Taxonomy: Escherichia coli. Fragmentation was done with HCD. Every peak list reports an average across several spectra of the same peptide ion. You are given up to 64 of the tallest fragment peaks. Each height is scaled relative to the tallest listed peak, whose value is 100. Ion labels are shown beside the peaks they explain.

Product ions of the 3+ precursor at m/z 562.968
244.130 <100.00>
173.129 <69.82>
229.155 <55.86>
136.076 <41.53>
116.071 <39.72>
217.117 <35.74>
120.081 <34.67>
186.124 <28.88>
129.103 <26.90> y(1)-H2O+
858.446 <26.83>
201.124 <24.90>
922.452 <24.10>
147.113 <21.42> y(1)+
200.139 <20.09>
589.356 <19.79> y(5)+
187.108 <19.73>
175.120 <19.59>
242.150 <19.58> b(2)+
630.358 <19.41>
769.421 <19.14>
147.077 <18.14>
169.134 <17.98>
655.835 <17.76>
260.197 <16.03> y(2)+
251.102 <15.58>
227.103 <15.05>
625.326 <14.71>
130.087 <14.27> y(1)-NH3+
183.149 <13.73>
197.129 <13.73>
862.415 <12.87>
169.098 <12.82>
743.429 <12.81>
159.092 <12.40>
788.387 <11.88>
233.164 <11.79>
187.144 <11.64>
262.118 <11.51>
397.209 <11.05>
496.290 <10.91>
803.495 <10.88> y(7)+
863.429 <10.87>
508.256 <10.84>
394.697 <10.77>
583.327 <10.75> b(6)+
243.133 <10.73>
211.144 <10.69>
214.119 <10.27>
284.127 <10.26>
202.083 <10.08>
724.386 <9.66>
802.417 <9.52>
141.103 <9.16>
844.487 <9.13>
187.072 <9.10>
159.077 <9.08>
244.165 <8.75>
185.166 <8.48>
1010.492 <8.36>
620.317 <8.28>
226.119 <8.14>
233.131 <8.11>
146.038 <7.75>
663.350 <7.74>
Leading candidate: IQVGANDGETITIDLK
Conf.: 0.90
Next best: none
PTMs: none; Share of listed intensity explained: 12%; Order not fixed by the main ion series: I1-Q2, V3-N6, D7-E9, T10-I11, T12-D14